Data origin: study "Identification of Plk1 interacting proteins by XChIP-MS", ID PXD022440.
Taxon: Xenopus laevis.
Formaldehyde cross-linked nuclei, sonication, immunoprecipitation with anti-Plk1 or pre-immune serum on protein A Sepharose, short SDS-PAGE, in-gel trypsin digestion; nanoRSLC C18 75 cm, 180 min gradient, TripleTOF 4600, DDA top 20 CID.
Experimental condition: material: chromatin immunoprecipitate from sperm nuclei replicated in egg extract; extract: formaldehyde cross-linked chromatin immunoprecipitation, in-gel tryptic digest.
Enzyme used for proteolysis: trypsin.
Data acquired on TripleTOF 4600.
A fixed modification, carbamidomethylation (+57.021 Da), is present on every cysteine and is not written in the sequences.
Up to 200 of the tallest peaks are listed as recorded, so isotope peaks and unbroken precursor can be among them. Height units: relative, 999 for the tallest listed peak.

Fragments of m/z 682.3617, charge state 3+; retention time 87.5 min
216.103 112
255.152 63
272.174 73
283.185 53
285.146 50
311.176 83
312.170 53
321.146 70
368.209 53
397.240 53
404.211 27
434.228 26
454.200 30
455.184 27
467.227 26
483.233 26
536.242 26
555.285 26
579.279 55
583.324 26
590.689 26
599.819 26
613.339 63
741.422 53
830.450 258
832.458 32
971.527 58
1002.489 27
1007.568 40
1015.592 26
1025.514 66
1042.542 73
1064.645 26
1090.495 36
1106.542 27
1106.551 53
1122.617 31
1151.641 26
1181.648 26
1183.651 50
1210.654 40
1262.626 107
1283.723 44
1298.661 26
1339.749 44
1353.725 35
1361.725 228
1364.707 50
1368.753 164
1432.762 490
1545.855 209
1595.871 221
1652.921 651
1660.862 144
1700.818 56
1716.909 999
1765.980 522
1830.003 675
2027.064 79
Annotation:
- y(2), 272.174
- y(10), 1106.542
- y(11), 1262.626
- y(12), 1361.725
- y(13), 1432.762
- y(14), 1545.855
- y(15)++, 830.450
- y(16), 1716.909
- y(17), 1830.003
- b(2), 216.103
- b(6), 613.339
- y(2)-NH3, 255.152
- y(10)-CH4SO, 1042.542
- y(13)-CH4SO, 1368.753
- y(16)-CH4SO, 1652.921
- b(3)-H2O, 311.176
- b(5)-NH3, 483.233
Match: NTIGNIAVRPGLEGYAM(+15.99)PR
Confidence: 0.90
Modified residues: oxidation on M17
Monoisotopic mass: 2044.0524 Da
Precursor mass error: +5.3 ppm
Bonds covered: 9 of 18
Order not fixed by the main ion series: N1-T2, P10-M17, P18-R19